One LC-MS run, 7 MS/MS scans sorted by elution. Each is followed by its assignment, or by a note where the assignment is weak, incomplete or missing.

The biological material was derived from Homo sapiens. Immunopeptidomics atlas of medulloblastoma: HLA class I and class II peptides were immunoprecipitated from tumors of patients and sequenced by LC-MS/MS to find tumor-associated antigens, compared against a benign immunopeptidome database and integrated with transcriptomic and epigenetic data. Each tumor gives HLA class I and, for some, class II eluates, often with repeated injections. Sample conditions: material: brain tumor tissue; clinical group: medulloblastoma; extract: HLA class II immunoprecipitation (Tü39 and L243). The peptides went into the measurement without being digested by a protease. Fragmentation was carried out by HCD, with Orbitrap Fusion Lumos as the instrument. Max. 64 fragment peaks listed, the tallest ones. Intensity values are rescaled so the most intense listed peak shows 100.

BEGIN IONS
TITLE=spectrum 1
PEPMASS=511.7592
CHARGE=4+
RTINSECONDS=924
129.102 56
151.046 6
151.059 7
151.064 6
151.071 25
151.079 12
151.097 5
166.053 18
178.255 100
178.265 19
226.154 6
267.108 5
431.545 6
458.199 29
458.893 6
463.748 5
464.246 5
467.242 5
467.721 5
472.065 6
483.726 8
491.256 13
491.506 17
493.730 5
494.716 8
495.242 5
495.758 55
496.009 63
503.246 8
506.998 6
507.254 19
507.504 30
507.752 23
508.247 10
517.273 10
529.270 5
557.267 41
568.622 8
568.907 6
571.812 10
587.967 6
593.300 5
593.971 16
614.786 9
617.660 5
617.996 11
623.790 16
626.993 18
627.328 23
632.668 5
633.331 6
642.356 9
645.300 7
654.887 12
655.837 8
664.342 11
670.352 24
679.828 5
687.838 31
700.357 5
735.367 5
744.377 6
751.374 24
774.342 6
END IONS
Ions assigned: y1+ 166.053, b4+ 458.199, y11+++ 458.893, b8++ 464.246, b12+++ 467.242, prec-CH4SO++++ 495.758, prec-CH4SO++++ isotope 496.009, prec-H2O++++ 507.254, prec-NH3++++ 507.504, prec-NH3++++ isotope 507.752, y4+ 508.247, a5+ 529.270, b5+ 557.267, b10++ 571.812, b15+++ 593.971, y10-H2O++ 614.786, y10++ 623.790, b16+++ 626.993, b11-NH3++ 627.328, a6+ 642.356, y5+ 645.300, y11-CH4SO++ 655.837, b6+ 670.352, y11++ 687.838, b12++ 700.357, y12-H2O++ 735.367, y12++ 744.377, y6+ 774.342
Sequence: RDGEVIKESKQEHKDVM[+15.9949] (secure, 99%)

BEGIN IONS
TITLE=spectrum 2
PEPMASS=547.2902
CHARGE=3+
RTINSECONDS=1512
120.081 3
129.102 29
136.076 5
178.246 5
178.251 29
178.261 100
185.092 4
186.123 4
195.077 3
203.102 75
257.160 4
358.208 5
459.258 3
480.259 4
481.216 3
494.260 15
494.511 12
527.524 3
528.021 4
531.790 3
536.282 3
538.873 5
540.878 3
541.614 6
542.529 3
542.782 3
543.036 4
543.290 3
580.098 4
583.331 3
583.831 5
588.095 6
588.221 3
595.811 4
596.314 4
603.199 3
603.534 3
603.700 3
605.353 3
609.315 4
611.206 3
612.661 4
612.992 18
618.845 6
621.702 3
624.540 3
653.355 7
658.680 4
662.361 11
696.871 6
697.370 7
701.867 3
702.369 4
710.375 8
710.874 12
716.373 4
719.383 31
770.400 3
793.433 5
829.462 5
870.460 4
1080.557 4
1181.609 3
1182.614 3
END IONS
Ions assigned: b3-H2O++ 120.081, y2-H2O+ 185.092, y2+ 203.102, b3+ 257.160, b4+ 358.208, b5+ 459.258, prec-NH3+++ 541.614, b11++ 583.331, b12++ 618.845, b13-H2O++ 653.355, b13++ 662.361, b14-H2O++ 710.375, b14-NH3++ 710.874, b7+ 716.373, b14++ 719.383, b8+ 829.462, y11+ 1181.609, y11+ isotope 1182.614
Sequence: AGKTTWAIKHAASNPS (secure, 99%)

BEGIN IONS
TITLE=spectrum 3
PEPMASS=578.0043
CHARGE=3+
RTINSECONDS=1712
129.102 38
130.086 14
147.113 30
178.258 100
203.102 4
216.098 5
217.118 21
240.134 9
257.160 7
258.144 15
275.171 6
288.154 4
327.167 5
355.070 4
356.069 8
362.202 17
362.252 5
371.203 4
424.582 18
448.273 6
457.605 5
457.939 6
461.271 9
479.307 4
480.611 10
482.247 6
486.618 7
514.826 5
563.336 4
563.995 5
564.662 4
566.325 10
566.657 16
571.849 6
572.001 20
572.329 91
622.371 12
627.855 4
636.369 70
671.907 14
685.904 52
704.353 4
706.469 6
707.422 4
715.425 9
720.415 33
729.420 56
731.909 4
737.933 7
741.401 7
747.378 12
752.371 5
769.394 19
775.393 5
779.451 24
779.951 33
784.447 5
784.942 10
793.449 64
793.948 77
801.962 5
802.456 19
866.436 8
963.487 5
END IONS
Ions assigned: y1-H2O+ 129.102, y1-NH3+ 130.086, y1+ 147.113, internal-SQ 216.098, y2-H2O+ 257.160, y2-NH3+ 258.144, y2+ 275.171, y3+ 362.202, b6++ 362.252, y4+ 461.271, b8++ 479.307, b9++ 514.826, b10-NH3++ 563.336, b10++ 571.849, prec-H2O+++ 572.001, prec-NH3+++ 572.329, b11-NH3++ 627.855, b11++ 636.369, b12++ 685.904, y6+ 704.353, b6-NH3+ 706.469, b13-H2O++ 720.415, b13++ 729.420, y13++ 731.909, y7+ 775.393, b14-H2O++ 784.447, b14-NH3++ 784.942, b14++ 793.449, b14++ isotope 793.948
Sequence: LRARLLPHANEVSQK (secure, 99%)

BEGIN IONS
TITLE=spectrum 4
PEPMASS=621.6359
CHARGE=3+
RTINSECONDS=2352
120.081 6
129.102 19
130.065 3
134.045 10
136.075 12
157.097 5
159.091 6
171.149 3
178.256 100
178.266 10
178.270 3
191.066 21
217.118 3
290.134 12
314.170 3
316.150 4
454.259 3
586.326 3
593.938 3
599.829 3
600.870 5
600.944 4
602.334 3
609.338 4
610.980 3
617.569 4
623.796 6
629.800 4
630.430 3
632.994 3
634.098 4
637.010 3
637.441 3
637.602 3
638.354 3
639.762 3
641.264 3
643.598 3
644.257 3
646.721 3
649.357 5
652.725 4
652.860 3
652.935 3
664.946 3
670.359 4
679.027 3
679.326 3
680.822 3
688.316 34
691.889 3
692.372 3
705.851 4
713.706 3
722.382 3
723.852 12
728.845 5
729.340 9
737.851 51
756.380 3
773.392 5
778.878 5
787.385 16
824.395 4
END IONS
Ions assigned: y1+ 134.045, y2+ 191.066, y3+ 290.134, b11++ 623.796, b12++ 688.316, b13-H2O++ 728.845, b13-NH3++ 729.340, b13++ 737.851, b14-NH3++ 778.878, b14++ 787.385
Sequence: RNGEKM[+15.9949]SINAEEVVVGD (probable, 90%)

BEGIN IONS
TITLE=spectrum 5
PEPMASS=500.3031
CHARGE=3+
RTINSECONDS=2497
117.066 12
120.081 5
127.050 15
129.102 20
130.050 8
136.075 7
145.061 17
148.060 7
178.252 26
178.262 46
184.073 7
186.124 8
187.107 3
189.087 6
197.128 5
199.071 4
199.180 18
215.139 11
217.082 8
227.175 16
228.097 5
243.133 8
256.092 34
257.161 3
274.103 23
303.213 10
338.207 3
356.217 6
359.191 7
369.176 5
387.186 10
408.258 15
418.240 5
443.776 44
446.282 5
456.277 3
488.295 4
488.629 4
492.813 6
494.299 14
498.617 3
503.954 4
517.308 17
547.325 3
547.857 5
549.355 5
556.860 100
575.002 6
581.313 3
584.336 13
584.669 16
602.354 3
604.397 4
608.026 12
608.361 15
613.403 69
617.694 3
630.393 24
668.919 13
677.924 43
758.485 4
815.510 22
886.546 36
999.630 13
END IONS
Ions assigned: a2+ 117.066, b2-H2O+ 127.050, y1-H2O+ 129.102, b2+ 145.061, internal-GK 186.124, internal-SE-CO 189.087, internal-SE-H2O 199.071, internal-II-CO 199.180, internal-EI-CO 215.139, internal-SE 217.082, internal-II 227.175, internal-EI 243.133, b3-H2O+ 256.092, internal-AGK 257.161, b3+ 274.103, y2+ 303.213, internal-EII-H2O 338.207, internal-EII 356.217, a4+ 359.191, b4-H2O+ 369.176, b4+ 387.186, y7++ 408.258, y3+ 418.240, y8++ 443.776, prec-H2O+++ 494.299, y4+ 517.308, y10-H2O++ 547.857, y10++ 556.860, y11-H2O++ 604.397, y11++ 613.403, y5+ 630.393, y12-H2O++ 668.919, y12++ 677.924, y6+ 758.485, y7+ 815.510, y8+ 886.546, y9+ 999.630
Sequence: GSEIIIAGKLVDRK (secure, 99%)

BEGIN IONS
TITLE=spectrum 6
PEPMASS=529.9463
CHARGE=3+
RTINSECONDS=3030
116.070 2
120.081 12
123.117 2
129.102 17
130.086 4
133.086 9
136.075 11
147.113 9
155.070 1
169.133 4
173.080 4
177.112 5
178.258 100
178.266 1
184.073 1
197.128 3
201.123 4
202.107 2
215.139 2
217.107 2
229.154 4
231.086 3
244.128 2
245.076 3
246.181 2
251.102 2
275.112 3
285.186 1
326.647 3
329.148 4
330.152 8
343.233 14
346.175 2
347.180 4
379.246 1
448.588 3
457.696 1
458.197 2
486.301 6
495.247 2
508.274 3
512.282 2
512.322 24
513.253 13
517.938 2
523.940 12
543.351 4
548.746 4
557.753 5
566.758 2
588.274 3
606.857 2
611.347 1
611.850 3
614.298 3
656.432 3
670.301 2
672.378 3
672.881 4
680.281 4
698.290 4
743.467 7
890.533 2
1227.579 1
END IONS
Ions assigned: imm. F 120.081, y1-H2O+ 129.102, y1-NH3+ 130.086, y1+ 147.113, y2-NH3+ 229.154, b2+ 245.076, y2+ 246.181, y3+ 343.233, y12+++ 448.588, b8-H2O++ 457.696, prec-H2O+++ 523.940, y5+ 543.351, b10-H2O++ 557.753, b10++ 566.758, y11++ 606.857, b11-H2O++ 614.298, y6+ 656.432, a6+ 670.301, y12++ 672.378, y12++ isotope 672.881, b6-H2O+ 680.281, b6+ 698.290, y7+ 743.467, y8+ 890.533, b11-H2O+ 1227.579
Sequence: EDMKGHFSISIPVK (secure, 99%)

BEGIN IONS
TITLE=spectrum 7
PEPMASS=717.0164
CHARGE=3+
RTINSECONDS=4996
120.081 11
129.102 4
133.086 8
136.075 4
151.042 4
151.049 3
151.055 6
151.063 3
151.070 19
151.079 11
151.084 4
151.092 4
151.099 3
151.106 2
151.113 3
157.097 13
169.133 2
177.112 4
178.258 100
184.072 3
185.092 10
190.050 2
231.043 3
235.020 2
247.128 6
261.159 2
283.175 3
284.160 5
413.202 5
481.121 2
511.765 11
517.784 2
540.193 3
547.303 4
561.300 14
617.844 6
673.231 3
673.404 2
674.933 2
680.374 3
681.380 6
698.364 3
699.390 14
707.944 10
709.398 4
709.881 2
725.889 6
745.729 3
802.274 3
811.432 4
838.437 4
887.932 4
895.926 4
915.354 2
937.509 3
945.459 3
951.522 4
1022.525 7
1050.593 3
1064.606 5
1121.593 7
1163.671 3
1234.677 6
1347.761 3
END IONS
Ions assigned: imm. F 120.081, b8++ 511.765, b9++ 561.300, b10++ 617.844, b8+ 1022.525, b9+ 1121.593, b10+ 1234.677, b11+ 1347.761
Sequence: EEEVFLKFVILHAEDDTD (uncertain, 60%); another sequence or form (uncertain, 40%)